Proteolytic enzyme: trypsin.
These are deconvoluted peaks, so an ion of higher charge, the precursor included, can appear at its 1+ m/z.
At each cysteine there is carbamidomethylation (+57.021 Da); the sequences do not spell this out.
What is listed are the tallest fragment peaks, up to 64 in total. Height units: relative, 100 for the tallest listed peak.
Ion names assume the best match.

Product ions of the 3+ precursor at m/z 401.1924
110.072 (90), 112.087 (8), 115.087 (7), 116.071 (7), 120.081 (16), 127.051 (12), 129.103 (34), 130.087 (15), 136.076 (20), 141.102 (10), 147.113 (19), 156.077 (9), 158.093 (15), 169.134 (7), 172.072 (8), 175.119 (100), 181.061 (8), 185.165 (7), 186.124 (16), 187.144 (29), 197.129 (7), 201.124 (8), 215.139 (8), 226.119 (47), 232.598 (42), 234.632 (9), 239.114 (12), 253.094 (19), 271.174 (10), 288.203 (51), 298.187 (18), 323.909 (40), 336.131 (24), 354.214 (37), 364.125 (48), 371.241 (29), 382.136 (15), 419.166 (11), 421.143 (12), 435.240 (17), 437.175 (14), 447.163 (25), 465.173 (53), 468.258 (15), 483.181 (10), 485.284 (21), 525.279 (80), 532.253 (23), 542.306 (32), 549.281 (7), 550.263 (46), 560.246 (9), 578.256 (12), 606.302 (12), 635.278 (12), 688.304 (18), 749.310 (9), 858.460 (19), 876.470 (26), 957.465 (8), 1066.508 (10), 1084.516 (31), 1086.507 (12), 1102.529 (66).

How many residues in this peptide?
Residue count: 10.

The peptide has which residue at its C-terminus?
Arginine (R).

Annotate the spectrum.
110.07 = imm. H; 112.09 = imm. R-NH3; 158.09 = y1-NH3; 175.12 = y1; 271.17 = y2-NH3; 288.20 = y2; 364.13 = b3-H2O; 371.24 = y3-CH4SO; 382.14 = b3; 435.24 = y3; 465.17 = b4-H2O; 483.18 = b4; 485.28 = y4-CH4SO; 532.25 = y4-NH3; 542.31 = y5-CH4SO; 549.28 = y4; 578.26 = b5-H2O; 606.30 = y5; 635.28 = b6-H2O

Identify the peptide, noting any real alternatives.
1. EDHTLGNM(ox)IR 99%

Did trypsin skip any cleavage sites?
There are none.

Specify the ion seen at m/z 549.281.
m/z 549.281: y4, the last 4 residues (NMIR), charge 1+.

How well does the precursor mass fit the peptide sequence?
The expected m/z is 401.1925, making the error -0.3 ppm.

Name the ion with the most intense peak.
The peak at m/z 175.119 comes from y1, that is, the last residue (R), charge 1+.